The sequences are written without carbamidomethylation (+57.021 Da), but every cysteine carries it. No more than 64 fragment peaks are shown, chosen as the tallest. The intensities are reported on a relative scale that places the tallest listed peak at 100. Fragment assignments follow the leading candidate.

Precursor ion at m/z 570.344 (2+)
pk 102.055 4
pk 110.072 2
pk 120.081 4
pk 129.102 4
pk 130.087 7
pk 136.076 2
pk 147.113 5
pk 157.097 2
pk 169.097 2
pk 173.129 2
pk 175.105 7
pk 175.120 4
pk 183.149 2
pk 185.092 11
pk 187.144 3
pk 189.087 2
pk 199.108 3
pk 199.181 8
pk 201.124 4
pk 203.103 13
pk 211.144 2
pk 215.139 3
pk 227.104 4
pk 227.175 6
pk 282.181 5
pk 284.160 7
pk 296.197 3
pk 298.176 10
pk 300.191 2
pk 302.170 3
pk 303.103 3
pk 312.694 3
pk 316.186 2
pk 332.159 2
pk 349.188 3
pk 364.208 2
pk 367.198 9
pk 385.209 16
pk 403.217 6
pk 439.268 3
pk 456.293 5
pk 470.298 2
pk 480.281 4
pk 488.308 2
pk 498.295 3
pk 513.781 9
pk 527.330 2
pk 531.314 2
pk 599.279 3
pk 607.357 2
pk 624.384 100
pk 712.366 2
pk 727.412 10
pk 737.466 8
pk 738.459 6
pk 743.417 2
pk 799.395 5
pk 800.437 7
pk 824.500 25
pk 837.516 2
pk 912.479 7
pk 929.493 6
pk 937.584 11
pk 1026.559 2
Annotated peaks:
175.120  y1+ +R
456.293  y4+ +PAI
527.330  y5+ +A
624.384  y6+ +P
312.694  y6++
737.466  y7+ +L
824.500  y8+ +S
937.584  y9+ +L
203.103  b2+ +TT
316.186  b3+ +L
403.217  b4+ +S
439.268  y4-NH3+
607.357  y6-NH3+
185.092  b2-H2O+
298.176  b3-H2O+
385.209  b4-H2O+
498.295  b5-H2O+
175.105  a2+
169.097  int. PA
173.129  int. LS-CO
183.149  int. LP-CO
187.144  int. TL-CO
201.124  int. LS
211.144  int. LP
215.139  int. TL
282.181  int. LPA
284.160  int. TLS-H2O
302.170  int. TLS
Matches:
- TTLSLPAPAIR [99%]
Calculated mass: 1138.6710 Da
From protein: Phospholipid phosphatase 3 (PLPP3, O14495)
Precursor neutral mass: 1138.673 Da
Order not fixed by the main ion series: P8-I10
Apparently also in the isolation window: ILLSLSYSSR (2+), giving b2+ 227.175, y5+ 599.279, y6+ 712.366, y7+ 799.395, y8+ 912.479

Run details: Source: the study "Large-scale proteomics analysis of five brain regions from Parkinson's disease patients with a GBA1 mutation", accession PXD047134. Derived from Homo sapiens. Experimental condition: material: brain tissue; clinical group: idiopathic Parkinson's disease. Proteolysis was carried out with trypsin. MS instrument: Q Exactive HF | fragmentation: HCD.